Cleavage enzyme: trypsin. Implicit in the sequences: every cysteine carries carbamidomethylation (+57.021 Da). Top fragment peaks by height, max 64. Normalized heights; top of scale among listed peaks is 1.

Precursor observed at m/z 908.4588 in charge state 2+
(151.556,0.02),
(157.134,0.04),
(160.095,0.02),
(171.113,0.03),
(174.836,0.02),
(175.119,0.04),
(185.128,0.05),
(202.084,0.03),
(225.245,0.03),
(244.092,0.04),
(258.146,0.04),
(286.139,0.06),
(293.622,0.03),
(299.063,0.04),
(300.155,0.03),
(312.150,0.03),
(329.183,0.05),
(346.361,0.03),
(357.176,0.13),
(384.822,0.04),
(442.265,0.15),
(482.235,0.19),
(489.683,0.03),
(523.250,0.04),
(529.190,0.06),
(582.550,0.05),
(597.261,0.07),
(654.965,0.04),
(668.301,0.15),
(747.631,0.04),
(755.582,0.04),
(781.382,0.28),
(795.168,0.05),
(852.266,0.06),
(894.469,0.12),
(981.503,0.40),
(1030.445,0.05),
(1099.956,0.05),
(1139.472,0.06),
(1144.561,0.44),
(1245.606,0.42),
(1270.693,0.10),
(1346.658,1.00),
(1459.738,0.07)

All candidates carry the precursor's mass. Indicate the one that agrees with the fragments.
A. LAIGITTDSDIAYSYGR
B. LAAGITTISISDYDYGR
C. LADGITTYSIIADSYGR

Option C. b and y ion matches: 3 for A, 2 for B and 14 for C.

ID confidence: confident
Peak labels: 157.134 [a2], 171.113 [int. GI], 175.119 [y1], 185.128 [b2], 244.092 [int. ADG], 286.139 [int. DGI], 300.155 [b3], 329.183 [a4], 357.176 [b4], 482.235 [y4], 597.261 [y5], 668.301 [y6], 781.382 [y7], 894.469 [y8], 981.503 [y9], 1144.561 [y10], 1245.606 [y11], 1346.658 [y12], 1459.738 [y13]